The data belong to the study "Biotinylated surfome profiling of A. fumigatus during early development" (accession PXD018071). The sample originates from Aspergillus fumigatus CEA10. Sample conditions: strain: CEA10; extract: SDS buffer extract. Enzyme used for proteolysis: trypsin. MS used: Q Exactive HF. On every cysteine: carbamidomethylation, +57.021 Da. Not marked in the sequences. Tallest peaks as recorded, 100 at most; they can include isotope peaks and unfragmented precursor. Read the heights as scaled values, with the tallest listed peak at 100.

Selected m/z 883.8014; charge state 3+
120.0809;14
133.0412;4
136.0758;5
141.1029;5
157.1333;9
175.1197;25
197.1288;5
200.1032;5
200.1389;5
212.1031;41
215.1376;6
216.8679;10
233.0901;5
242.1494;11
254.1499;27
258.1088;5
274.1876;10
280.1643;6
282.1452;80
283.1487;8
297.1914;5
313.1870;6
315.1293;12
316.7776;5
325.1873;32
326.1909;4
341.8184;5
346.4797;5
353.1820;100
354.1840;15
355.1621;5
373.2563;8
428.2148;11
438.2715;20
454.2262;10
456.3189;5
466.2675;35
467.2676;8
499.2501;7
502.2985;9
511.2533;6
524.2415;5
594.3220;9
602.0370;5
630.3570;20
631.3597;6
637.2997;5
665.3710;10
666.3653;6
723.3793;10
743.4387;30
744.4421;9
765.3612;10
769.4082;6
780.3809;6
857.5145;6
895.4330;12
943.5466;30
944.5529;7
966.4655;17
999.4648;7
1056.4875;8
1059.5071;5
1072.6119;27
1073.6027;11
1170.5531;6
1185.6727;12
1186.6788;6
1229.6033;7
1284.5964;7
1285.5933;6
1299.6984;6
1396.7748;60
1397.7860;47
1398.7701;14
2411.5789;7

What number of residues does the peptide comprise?
24 residues long.

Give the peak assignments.
175.12 = y1, 274.19 = y2, 373.26 = y3, 502.30 = y4, 630.36 = y5, 743.44 = y6, 943.55 = y8, 1072.61 = y9, 1185.67 = y10, 1396.77 = y12, 282.15 = b3, 353.18 = b4, 466.27 = b5, 594.32 = b6, 665.37 = b7, 780.38 = b8, 254.15 = a3, 325.19 = a4, 438.27 = a5, 197.13 = internal VP, 200.10 = internal QA, 212.10 = internal PN, 215.14 = internal LT, 242.15 = internal IQ, 258.11 = internal QE, 313.19 = internal AIQ, 315.13 = internal QAD, 428.21 = internal IQAD, 454.23 = internal PNIE, 283.15 = b3 13C, 326.19 = a4 13C, 354.18 = b4 13C, 467.27 = b5 13C, 631.36 = y5 13C, 744.44 = y6 13C, 944.55 = y8 13C, 1186.68 = y10 13C, 1397.79 = y12 13C

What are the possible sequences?
(-17.03)-QAVAIQADLTCVPNIESLIQEVVR
Assignment confidence: 99%